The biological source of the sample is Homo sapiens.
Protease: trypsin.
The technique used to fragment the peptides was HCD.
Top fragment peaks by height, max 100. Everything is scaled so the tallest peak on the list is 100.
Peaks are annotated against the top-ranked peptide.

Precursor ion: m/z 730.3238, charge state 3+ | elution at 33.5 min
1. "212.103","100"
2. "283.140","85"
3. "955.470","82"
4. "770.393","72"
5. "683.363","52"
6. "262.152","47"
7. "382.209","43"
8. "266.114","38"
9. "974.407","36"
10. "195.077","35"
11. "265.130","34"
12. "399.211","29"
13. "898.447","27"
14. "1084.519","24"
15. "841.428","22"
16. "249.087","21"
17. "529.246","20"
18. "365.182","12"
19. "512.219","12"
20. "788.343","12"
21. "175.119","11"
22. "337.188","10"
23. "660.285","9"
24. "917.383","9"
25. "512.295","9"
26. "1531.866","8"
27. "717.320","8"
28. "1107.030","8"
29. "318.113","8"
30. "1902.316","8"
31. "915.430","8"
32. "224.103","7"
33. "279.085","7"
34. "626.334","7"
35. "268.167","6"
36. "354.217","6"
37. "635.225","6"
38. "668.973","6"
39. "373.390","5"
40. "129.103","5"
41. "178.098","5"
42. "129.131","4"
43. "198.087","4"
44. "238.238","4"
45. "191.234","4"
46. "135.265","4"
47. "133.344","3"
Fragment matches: {"175.119": "y1", "195.077": "b2-NH3", "212.103": "b2", "262.152": "y2", "265.130": "b3-H2O", "266.114": "b3-NH3", "268.167": "internal PAV", "279.085": "internal M[+15.9949]M", "283.140": "b3", "318.113": "internal EGM", "354.217": "a4", "365.182": "b4-NH3", "382.209": "b4", "399.211": "y3", "512.219": "b5-NH3", "512.295": "y4", "529.246": "b5", "626.334": "y5", "660.285": "b6", "683.363": "y6", "770.393": "y7", "788.343": "b8", "841.428": "y8", "898.447": "y9", "917.383": "b9", "955.470": "y10", "974.407": "b10", "1084.519": "y11"}
Peptide matches:
1. NPAVM[+15.9949]MGAEGMEGGASGNLHSR (toss-up)
2. NPAVMM[+15.9949]GAEGMEGGASGNLHSR (long shot)
These differ only in where the modification sits.
Species: Homo sapiens